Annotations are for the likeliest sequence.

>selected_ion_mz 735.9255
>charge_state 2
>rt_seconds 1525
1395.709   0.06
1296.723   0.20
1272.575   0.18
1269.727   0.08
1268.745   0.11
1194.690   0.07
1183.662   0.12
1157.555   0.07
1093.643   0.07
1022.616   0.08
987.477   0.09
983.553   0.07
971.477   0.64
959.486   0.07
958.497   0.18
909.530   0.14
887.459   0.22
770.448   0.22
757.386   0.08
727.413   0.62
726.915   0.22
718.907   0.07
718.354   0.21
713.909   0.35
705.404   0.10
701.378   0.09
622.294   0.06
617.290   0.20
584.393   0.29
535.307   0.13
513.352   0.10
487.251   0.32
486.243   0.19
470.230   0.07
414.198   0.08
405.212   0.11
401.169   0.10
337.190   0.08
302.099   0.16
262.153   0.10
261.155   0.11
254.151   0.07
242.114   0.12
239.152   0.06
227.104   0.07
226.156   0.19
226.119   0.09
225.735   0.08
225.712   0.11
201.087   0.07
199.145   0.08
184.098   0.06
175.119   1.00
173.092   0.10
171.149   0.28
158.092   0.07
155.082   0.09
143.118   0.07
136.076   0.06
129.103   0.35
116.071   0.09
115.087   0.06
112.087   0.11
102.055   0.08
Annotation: 102.06 (imm. E), 112.09 (imm. R-NH3), 158.09 (y1-NH3), 175.12 (y1), 242.11 (b3-H2O), 414.20 (b5-H2O), 513.35 (y4), 584.39 (y5), 726.92 (p-H2O++), 727.41 (p-NH3++), 770.45 (y7), 887.46 (b9), 909.53 (y8-NH3), 958.50 (b10), 1022.62 (y9-NH3), 1093.64 (y10-NH3), 1183.66 (b12), 1194.69 (y11-NH3), 1296.72 (b13)
Best hit: TSATAIRGEAPKLR, probability 90%
Molecular formula: C62H111N21O20; Monoisotopic mass: 1469.8314 Da; Precursor error: +3.4 ppm; Share of listed intensity explained: 40%; Bond coverage: 5 of 13

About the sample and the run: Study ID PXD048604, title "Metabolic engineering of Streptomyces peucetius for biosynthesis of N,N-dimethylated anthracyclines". The biological material was derived from Streptomyces peucetius subsp. caesius. Digest: trypsin. These are HCD spectra acquired on Q Exactive HF.